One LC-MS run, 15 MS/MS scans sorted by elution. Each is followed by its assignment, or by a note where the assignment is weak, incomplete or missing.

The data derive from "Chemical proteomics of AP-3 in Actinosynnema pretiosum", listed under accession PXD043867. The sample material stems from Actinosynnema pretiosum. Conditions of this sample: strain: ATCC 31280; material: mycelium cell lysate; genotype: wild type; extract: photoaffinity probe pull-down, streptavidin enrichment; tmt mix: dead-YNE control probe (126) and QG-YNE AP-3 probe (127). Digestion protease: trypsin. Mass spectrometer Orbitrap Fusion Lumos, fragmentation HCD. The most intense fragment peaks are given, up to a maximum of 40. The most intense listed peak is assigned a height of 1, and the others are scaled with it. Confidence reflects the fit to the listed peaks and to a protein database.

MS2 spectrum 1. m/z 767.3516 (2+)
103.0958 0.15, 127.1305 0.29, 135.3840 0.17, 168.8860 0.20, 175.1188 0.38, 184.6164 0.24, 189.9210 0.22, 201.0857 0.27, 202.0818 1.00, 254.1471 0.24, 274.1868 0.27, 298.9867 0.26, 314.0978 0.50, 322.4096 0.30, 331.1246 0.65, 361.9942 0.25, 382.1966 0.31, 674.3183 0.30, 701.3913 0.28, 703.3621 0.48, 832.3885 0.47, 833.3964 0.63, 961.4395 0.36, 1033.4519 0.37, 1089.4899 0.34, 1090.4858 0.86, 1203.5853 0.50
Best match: SNELGAESAGEQGQR picked at isotope +1 - 99%
Identified fragments:
202.08: b2
1090.49: y11 iso1
331.12: b3
833.40: y8 iso1
314.10: b3-NH3
832.39: y8
175.12: y1
961.44: y9
1089.49: y11
674.32: y6

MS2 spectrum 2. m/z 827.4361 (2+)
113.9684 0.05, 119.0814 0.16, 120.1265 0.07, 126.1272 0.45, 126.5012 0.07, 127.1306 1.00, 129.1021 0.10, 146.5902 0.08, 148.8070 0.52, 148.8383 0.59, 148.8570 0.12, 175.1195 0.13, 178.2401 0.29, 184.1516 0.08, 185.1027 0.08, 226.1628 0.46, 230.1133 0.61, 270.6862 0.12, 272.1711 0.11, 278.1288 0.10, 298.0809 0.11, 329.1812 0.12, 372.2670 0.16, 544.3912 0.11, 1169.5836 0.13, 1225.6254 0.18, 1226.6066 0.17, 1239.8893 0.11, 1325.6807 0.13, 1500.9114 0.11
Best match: TQVVGPGEGAEVTGVPR picked at isotope +1 - 80%; else another sequence or form - 20%
Identified fragments:
230.11: b2
175.12: y1
329.18: b3
272.17: y2

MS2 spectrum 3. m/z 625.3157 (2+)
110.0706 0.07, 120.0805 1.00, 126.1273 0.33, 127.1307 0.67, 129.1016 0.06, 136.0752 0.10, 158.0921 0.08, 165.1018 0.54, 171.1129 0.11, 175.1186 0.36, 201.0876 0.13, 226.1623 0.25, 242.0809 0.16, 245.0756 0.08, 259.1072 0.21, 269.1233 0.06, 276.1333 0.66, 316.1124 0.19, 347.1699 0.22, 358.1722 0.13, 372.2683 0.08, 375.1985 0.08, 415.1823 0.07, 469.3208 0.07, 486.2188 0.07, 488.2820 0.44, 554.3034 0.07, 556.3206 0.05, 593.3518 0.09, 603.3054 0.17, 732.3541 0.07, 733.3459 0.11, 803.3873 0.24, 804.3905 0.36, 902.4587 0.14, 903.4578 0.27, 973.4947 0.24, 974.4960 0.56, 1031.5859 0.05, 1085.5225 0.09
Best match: FQAVAEDIAER picked at isotope +1 - 99%
Identified fragments:
120.08: imm(F)
276.13: b2
974.50: y9 iso1
488.28: y4
804.39: y7 iso1
175.12: y1
903.46: y8 iso1
803.39: y7
973.49: y9
347.17: b3
259.11: b2-NH3
316.11: internal-AED
603.31: y5
902.46: y8
201.09: internal-AE
358.17: y3-NH3
171.11: internal-AV
375.20: y3
245.08: internal-ED
158.09: y1-NH3
732.35: y6
415.18: internal-VAED

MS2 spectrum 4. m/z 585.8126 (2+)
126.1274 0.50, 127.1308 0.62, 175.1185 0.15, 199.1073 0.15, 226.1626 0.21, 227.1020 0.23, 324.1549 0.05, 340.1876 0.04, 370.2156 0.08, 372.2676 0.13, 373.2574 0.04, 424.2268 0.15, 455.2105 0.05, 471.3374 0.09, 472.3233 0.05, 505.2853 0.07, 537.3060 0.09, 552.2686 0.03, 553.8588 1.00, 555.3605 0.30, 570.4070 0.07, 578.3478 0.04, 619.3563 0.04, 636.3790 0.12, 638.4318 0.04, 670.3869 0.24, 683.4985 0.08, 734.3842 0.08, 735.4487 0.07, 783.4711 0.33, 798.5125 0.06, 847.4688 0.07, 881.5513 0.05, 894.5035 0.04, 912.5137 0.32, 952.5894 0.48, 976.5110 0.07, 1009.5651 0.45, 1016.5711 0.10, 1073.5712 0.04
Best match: PPEIDM(+15.99)VVVR - 90%
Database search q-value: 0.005
Identified fragments:
1009.57: y9-CH4SO
783.47: y7-CH4SO
912.51: y8-CH4SO
555.36: y5-CH4SO
670.39: y6-CH4SO
175.12: y1
734.38: y6
847.47: y7
976.51: y8
472.32: y4
324.15: b3
373.26: y3
619.36: y5
1073.57: y9
552.27: b5

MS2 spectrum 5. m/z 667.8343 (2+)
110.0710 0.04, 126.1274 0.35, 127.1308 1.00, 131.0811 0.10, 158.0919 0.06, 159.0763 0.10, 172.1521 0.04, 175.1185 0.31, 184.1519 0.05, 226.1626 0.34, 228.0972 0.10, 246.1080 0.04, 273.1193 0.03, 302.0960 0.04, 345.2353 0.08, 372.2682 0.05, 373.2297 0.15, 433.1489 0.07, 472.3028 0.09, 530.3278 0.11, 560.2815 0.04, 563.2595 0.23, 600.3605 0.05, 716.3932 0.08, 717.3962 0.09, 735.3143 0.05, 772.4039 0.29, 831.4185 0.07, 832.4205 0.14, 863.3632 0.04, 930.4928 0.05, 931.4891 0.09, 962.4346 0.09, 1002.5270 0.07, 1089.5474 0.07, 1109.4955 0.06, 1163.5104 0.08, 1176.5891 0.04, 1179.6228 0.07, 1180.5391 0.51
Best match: SASSAVDADLLER picked at isotope +1 - 99%
Identified fragments:
175.12: y1
832.42: y7 iso1
530.33: y4
159.08: b2
228.10: b3-H2O
131.08: a2
931.49: y8 iso1
717.40: y6 iso1
716.39: y6
831.42: y7
158.09: y1-NH3
930.49: y8
246.11: b3

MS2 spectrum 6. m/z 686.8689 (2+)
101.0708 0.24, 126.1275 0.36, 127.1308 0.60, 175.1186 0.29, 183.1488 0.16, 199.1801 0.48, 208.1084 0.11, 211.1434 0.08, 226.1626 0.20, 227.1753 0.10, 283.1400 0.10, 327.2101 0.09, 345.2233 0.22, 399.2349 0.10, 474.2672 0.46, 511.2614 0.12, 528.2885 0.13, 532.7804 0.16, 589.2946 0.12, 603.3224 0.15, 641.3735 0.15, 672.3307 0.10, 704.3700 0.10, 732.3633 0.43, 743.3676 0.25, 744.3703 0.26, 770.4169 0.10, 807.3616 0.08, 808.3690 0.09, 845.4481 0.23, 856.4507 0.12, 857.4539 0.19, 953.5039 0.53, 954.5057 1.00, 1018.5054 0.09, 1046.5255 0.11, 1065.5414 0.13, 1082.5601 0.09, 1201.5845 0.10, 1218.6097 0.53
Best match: LIQPIAM(+15.99)DEGLR picked at isotope +1 - 99%
Identified fragments:
954.51: y9-CH4SO iso1
953.50: y9-CH4SO
199.18: a2
474.27: y4
175.12: y1
744.37: y7-CH4SO iso1
743.37: y7-CH4SO
101.07: imm(Q)
345.22: y3
857.45: y8-CH4SO iso1
856.45: y8-CH4SO
589.29: y5
672.33: y6-CH4SO
227.18: b2
808.37: y7 iso1
807.36: y7

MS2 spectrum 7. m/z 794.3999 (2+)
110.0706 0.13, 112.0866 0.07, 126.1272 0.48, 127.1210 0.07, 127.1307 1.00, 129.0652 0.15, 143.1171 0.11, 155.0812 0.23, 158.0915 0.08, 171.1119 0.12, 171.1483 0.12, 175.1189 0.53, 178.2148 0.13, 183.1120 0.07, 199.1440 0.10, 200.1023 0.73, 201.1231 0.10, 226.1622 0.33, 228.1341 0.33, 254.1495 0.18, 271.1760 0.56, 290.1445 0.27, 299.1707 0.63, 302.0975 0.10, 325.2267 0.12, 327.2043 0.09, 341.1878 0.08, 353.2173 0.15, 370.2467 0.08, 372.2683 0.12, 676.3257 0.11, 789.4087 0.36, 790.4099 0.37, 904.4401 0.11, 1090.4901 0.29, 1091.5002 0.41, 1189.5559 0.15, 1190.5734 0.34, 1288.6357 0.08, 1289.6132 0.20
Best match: AGAVVVGEDLGTVEDR picked at isotope +1 - 90%
Identified fragments:
200.10: b3
299.17: b4
271.18: a4
175.12: y1
1091.50: y10 iso1
790.41: y7 iso1
789.41: y7
228.13: internal-GAV
1090.49: y10
290.14: y2
1189.56: y11
129.07: b2
904.44: y8
676.33: y6
302.10: internal-GED
327.20: internal-GAVV
1288.64: y12
158.09: y1-NH3
112.09: imm(R-NH3)

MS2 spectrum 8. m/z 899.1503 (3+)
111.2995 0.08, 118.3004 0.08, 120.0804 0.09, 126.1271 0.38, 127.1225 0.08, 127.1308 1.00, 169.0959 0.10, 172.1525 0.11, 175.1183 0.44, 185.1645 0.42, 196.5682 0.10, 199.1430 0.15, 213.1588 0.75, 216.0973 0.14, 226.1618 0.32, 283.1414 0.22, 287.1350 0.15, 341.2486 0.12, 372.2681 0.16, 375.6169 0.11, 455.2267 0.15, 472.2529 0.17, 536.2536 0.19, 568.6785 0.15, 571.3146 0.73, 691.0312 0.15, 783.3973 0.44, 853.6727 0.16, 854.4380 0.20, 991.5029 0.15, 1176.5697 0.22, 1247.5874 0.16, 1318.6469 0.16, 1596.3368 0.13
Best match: VLVVGNPANTNALIAQQHAPDVPAER picked at isotope +1 - 85%; else another sequence or form - 15%
Identified fragments:
213.16: b2
571.31: y5
783.40: y7
175.12: y1
185.16: a2
283.14: internal-NPA
854.44: y8
472.25: y4
1318.65: y12
991.50: y9
455.23: y4-NH3
287.14: y2-NH3
199.14: internal-VV
216.10: internal-NT
169.10: internal-PA

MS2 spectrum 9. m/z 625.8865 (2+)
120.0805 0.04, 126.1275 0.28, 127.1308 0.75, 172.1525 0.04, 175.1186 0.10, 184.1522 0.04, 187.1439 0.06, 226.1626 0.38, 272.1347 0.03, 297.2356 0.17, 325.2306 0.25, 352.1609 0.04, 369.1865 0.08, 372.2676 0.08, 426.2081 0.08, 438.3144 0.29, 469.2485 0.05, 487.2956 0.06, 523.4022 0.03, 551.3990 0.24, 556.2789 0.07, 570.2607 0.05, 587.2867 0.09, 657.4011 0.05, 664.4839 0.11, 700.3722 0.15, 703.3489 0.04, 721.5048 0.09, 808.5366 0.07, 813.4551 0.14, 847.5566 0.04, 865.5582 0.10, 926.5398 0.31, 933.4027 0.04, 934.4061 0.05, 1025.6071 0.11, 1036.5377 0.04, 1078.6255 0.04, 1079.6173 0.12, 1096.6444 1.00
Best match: PKVLILGSGPNR - 90%
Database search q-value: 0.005
Identified fragments:
926.54: y9
438.31: b4
551.40: b5
700.37: y7
813.46: y8
1025.61: y10
664.48: b6
175.12: y1
865.56: b9
587.29: y6
721.50: b7
369.19: y3-NH3
426.21: y4-NH3
808.54: b8
570.26: y6-NH3
847.56: b9-H2O
272.13: y2-NH3
523.40: a5

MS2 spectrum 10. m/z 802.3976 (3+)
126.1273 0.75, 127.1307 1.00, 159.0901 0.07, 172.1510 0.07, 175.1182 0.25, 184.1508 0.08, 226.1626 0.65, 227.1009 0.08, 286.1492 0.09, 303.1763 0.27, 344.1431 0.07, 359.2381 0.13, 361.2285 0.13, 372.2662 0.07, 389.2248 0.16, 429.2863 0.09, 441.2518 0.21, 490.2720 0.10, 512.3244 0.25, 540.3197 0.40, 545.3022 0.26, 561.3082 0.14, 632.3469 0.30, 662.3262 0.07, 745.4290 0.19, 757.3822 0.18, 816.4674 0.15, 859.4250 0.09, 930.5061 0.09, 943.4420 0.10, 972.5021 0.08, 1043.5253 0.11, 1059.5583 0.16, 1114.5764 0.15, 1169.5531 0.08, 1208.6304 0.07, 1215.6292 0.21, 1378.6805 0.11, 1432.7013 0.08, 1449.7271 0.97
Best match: LDDALGRPAAQQPEWPDADLAR - 85%; else another sequence or form - 15%
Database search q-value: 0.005
Identified fragments:
545.30: y5
175.12: y1
757.38: y7
359.24: y3
1169.55: y10
159.09: imm(W)
344.14: b3

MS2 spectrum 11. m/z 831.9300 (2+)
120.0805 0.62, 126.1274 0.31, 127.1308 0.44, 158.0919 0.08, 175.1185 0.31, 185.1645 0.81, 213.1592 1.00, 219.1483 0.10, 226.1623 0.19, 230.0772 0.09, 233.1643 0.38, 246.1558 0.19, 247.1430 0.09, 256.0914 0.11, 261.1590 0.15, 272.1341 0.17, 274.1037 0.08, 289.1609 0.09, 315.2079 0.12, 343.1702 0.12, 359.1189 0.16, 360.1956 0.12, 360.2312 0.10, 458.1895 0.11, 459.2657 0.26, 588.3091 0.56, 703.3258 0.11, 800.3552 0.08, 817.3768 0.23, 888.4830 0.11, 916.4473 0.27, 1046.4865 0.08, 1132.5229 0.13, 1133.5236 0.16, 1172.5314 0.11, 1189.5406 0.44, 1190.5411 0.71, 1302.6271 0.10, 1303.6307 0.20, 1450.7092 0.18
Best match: IVFLGSEVNDEVANR picked at isotope +1 - 99%
Identified fragments:
213.16: b2
185.16: a2
1190.54: y11 iso1
120.08: imm(F)
588.31: y5
1189.54: y11
233.16: internal-FL-CO
175.12: y1
916.45: y8
459.27: y4
817.38: y7
1303.63: y12 iso1
272.13: y2-NH3
1133.52: y10 iso1
359.12: internal-NDE
261.16: internal-FL
1132.52: y10
360.20: y3
343.17: y3-NH3
256.09: internal-GSE-H2O
458.19: internal-EVND
219.15: internal-VF-CO
360.23: b3
1302.63: y12
230.08: internal-ND
247.14: internal-VF
289.16: y2
158.09: y1-NH3
274.10: internal-GSE
800.36: y7-NH3

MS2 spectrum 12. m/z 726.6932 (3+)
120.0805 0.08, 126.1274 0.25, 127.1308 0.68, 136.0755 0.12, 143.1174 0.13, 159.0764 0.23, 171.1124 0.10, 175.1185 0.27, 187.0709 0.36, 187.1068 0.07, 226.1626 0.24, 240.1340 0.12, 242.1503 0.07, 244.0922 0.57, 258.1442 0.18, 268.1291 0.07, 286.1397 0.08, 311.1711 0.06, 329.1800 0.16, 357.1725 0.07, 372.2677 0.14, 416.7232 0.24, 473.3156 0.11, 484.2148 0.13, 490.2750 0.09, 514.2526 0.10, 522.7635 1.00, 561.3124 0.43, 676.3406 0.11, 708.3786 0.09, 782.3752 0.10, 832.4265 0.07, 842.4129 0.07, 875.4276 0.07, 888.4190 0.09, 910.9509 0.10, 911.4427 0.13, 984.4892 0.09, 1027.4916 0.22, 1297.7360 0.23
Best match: DAGLASVAVYADPDRDAPFAR picked at isotope +1 - 99%
Identified fragments:
522.76: y9^2+
244.09: b3
561.31: y5
187.07: b2
175.12: y1
416.72: y7^2+
159.08: a2
1027.49: y9-NH3
258.14: internal-ASV
329.18: a4
143.12: internal-GL-CO
484.21: internal-DPDR
240.13: internal-ASV-H2O
136.08: imm(Y)
676.34: y6
910.95: y17^2+
514.25: y9-NH3^2+
171.11: internal-GL
782.38: y14^2+
490.28: y4
120.08: imm(F)
187.11: internal-SV
242.15: internal-AGL
357.17: b4
875.43: y16^2+

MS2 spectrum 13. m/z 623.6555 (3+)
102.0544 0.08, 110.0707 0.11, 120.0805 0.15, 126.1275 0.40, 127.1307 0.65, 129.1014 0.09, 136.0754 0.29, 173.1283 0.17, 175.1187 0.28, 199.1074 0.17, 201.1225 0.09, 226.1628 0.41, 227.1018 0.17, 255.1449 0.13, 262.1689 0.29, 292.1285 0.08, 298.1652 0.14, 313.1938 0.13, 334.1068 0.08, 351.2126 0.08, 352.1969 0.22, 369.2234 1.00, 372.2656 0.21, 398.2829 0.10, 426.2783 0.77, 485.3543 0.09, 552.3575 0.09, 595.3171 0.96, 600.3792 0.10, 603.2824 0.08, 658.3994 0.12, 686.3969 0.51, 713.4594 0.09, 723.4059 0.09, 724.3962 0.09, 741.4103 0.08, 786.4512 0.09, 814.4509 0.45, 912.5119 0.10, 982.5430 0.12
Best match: LIGLM(+15.99)DAVDESIPEPPR picked at isotope +1 - 60%; else another sequence or form - 40%
Identified fragments:
369.22: y3
595.32: y5
175.12: y1
352.20: y3-NH3
298.17: y5^2+
255.14: y2-NH3
351.21: y3-H2O
102.05: imm(E)
334.11: internal-M(+15.99)DA

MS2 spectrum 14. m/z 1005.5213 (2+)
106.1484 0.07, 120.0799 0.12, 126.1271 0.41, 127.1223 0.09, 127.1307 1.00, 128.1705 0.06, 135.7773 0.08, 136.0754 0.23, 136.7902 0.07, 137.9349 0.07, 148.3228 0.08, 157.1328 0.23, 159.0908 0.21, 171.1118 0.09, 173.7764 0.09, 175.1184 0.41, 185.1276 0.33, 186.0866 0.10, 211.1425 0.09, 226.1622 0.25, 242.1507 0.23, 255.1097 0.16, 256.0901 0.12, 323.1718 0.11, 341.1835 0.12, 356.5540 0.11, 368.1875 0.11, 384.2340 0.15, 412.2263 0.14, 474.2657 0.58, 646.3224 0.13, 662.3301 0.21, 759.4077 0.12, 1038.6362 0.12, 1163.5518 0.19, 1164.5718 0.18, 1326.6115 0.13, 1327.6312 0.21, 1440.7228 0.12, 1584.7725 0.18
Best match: ALIQGSIYEQFLGDAVER picked at isotope +1 - 85%; else another sequence or form - 15%
Identified fragments:
474.27: y4
175.12: y1
185.13: b2
157.13: a2
136.08: imm(Y)
1163.55: y10
646.32: y6
1326.61: y11
759.41: y7
120.08: imm(F)

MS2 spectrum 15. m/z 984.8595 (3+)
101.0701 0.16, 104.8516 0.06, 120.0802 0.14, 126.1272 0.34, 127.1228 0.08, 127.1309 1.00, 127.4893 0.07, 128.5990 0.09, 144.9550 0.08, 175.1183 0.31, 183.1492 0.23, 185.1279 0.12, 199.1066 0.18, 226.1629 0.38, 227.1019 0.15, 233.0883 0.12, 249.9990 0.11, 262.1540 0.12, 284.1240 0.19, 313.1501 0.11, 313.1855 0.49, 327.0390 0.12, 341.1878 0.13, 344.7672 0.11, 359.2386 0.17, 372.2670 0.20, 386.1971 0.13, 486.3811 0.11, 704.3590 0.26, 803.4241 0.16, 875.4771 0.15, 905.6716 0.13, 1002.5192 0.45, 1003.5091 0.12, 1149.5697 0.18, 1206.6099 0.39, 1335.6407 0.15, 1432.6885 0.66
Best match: LAQLPIGGTAVGSGLNAPEGFGAAVSEELAR - 90%
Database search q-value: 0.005
Identified fragments:
1432.69: y14
313.19: b3
1002.52: y10
1206.61: y12
175.12: y1
704.36: y6
284.12: internal-PEG
199.11: internal-PE-CO
359.24: y3
803.42: y7
101.07: imm(Q)
227.10: internal-PE
1335.64: y13
120.08: imm(F)
185.13: b2